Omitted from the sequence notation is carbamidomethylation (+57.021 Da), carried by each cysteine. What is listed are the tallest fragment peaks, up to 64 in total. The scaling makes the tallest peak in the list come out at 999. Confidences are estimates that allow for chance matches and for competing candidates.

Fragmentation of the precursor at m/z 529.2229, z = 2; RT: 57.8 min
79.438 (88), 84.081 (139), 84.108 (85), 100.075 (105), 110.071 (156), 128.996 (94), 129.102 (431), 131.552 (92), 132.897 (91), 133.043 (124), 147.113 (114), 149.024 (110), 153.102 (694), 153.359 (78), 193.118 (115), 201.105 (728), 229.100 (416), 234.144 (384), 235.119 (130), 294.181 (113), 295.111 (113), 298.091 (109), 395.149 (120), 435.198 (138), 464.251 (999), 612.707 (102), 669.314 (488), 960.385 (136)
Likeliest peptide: PMCPHCQK
Probability correct: 0.99
PTMs: only the fixed ones | Theoretical neutral mass: 1056.4303 Da | Share of listed intensity explained: 46% | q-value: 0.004
Assigned peaks: 84.08 (imm(K-NH3)) | 110.07 (imm(H)) | 129.10 (y1-H2O) | 133.04 (imm(C(cam))) | 147.11 (y1) | 201.11 (a2) | 229.10 (b2) | 395.15 (int. CPH) | 435.20 (y3) | 669.31 (y5) | 960.39 (y7)

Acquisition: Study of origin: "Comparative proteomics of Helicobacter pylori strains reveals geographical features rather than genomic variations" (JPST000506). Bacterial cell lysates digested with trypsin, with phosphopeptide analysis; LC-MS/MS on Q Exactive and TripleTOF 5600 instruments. Sample conditions: organism: Helicobacter pylori. The proteins were cleaved with trypsin.